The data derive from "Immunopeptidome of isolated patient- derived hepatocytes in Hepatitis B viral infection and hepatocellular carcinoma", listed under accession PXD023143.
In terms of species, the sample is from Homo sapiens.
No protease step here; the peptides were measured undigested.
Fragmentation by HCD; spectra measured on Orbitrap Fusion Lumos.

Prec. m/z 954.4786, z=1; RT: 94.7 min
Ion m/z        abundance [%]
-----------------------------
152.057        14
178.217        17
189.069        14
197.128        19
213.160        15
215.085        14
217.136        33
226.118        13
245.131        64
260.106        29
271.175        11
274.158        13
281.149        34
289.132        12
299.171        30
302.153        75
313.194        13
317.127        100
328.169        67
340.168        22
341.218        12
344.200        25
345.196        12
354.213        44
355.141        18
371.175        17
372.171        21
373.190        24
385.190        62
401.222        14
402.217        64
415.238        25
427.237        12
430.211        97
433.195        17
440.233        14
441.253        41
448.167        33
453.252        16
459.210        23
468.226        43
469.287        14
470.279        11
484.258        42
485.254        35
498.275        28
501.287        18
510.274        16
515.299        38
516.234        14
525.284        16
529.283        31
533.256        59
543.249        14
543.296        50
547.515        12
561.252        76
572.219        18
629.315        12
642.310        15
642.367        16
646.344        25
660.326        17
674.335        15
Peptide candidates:
- GAMGIMLVY [0.98]
Mods: none; Monoisotopic mass: 953.4714 Da; Precursor error: -0.1 ppm; Intensity explained: 37%; Bond coverage: 5 of 8; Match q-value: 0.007; Order not fixed by the main ion series: G1-M3, V8-Y9
Peak labels: 260.106 (b3+); 281.149 (y2+); 289.132 (a4+); 302.153 (internal MGI); 317.127 (b4+); 344.200 (internal MLV); 373.190 (internal AMGI); 402.217 (a5+); 415.238 (internal GIML); 430.211 (b5+); 433.195 (internal MGIM); 533.256 (a6+); 561.252 (b6+); 646.344 (a7+); 674.335 (b7+)